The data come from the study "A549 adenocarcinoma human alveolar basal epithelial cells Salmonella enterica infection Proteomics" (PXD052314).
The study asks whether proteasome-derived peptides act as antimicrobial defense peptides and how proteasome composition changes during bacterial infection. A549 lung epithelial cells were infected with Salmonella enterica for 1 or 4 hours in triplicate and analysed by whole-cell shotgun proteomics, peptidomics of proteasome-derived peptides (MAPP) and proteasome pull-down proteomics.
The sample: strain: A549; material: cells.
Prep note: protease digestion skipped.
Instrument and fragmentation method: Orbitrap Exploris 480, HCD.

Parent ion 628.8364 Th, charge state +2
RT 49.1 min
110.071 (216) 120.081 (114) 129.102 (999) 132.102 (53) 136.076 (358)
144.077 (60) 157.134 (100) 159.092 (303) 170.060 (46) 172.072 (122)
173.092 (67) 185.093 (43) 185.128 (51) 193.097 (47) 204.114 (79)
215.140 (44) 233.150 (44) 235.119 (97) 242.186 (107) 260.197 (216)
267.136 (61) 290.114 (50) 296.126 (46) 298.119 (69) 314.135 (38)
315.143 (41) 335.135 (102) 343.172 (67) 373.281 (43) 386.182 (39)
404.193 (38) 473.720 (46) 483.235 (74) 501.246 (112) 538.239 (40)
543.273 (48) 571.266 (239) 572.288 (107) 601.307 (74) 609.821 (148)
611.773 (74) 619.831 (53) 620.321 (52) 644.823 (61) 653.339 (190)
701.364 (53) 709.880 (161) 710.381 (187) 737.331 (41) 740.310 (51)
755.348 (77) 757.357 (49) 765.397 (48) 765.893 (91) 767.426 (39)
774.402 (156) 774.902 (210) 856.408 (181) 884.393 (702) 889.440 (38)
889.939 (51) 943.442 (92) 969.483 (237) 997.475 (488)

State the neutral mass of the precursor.
A neutral mass of 1255.658 Da follows from (m/z − 1.00728) × 2.

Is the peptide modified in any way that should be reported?
Nope.

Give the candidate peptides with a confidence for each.
1) RGEPMPSELKL [0.99]

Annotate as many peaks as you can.
ion	m/z
y1	132.102
y2-H2O	242.186
y2	260.197
int. PSE-H2O	296.126
int. PSE	314.135
b3	343.172
y3	373.281
a5	543.273
b5	571.266
precursor-H2O(2+)	619.831
precursor-NH3(2+)	620.321
b7	755.348
b8	884.393
a9	969.483
b9	997.475